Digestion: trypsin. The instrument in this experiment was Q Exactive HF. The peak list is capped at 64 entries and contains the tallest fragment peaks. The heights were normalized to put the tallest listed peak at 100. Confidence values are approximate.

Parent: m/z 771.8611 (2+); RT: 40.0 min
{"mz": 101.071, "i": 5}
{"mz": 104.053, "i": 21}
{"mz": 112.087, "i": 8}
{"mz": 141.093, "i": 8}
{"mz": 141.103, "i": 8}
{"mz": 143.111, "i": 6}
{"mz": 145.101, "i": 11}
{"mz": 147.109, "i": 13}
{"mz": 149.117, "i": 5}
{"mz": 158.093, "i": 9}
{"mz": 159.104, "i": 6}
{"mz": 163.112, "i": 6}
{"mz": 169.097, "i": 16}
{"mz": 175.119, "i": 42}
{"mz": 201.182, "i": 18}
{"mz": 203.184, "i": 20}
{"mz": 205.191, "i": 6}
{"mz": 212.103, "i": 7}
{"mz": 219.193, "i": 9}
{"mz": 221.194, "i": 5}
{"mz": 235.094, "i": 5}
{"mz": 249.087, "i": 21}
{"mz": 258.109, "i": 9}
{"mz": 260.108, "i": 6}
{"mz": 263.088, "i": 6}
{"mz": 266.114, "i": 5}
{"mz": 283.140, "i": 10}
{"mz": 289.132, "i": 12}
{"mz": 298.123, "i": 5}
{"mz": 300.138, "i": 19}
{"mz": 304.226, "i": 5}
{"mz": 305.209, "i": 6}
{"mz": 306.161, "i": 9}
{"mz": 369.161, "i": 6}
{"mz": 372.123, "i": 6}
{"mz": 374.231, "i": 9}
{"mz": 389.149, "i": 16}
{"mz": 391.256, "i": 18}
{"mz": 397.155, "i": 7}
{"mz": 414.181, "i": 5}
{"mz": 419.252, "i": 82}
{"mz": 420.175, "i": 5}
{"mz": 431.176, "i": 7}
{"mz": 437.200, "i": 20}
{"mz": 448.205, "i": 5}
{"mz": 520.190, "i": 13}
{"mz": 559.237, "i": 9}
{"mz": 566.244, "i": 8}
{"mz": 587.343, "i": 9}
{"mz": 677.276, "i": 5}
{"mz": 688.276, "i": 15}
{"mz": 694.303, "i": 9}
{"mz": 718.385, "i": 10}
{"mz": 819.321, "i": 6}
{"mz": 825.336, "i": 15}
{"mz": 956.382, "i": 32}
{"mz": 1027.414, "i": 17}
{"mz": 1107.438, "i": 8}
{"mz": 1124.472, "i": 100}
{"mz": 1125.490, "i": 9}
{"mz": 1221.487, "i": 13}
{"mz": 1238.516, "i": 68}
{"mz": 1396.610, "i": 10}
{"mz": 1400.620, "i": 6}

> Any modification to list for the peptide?
Yes. The peptide carries the following: an iTRAQ 8-plex tag on the N-terminus.

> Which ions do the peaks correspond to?
y1 175.119; y2 306.161; y3 437.200; y4 566.244; y5 694.303; y6 825.336; y7 956.382; y8 1027.414; y9 1124.472; b1 419.252; b3 587.343; b4 718.385; y1-NH3 158.093; y2-NH3 289.132; y3-NH3 420.175; y5-NH3 677.276; y9-NH3 1107.438; a1 391.256; int PA-CO 141.103; int PA 169.097; int MM-CO 235.094; int QE 258.109; int MQ 260.108; int MM 263.088; int PAM 300.138; int MQE 389.149; int PAMM 431.176; int MMQE 520.190; int PAMMQ 559.237; int PAMMQE 688.276; Q immonium 101.071; M immonium 104.053; R-NH3 immonium 112.087

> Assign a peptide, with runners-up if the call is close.
[iTRAQ8plex]-NPAMMQEMMR
Match confidence: 0.99
Other possibilities: none close

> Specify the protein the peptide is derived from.
Ubiquilin 3 (A0A8C2NS82), residues 249 to 258 (shared; other genes: 7).

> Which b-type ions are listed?
b1, b3 and b4.

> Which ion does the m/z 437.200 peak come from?
m/z 437.200 is assigned as y3, that is, the last 3 residues (MMR), charge 1+.

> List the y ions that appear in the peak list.
y1, y2, y3, y4, y5, y6, y7, y8 and y9.